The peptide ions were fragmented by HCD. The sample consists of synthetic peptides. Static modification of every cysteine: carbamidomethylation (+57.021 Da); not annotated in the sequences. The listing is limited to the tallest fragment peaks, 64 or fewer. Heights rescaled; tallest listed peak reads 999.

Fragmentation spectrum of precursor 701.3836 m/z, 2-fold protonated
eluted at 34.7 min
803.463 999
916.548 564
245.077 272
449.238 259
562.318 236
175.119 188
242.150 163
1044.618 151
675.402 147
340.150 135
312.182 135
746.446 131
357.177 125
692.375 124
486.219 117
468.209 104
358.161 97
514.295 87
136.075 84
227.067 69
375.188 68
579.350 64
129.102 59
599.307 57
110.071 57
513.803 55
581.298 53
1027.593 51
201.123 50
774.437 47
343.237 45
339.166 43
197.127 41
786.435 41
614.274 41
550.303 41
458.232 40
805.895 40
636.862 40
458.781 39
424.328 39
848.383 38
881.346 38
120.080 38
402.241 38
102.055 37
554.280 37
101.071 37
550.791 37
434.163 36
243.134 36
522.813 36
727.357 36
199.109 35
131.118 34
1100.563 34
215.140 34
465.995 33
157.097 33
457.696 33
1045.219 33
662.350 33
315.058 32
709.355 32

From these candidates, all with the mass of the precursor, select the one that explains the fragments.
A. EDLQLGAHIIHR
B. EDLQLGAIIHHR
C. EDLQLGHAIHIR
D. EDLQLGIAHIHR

EDLQLGAIIHHR, option B.

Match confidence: near certain
Ions assigned:
imm Q: 101.071
a1: 102.055
imm H: 110.071
y1: 175.119
b2-H2O: 227.067
int. LQ: 242.150
b2: 245.077
y2: 312.182
b3-H2O: 340.150
int. DLQ: 357.177
b3: 358.161
y7++: 402.241
y3: 449.238
y8++: 458.781
b4-H2O: 468.209
b4: 486.219
y9-NH3++: 514.295
y9++: 522.813
y4: 562.318
y10++: 579.350
b5-H2O: 581.298
b5: 599.307
y11++: 636.862
y5: 675.402
parent-H2O++: 692.375
b7-H2O: 709.355
b7: 727.357
y6: 746.446
y7-NH3: 786.435
y7: 803.463
y8: 916.548
y9-NH3: 1027.593
y9: 1044.618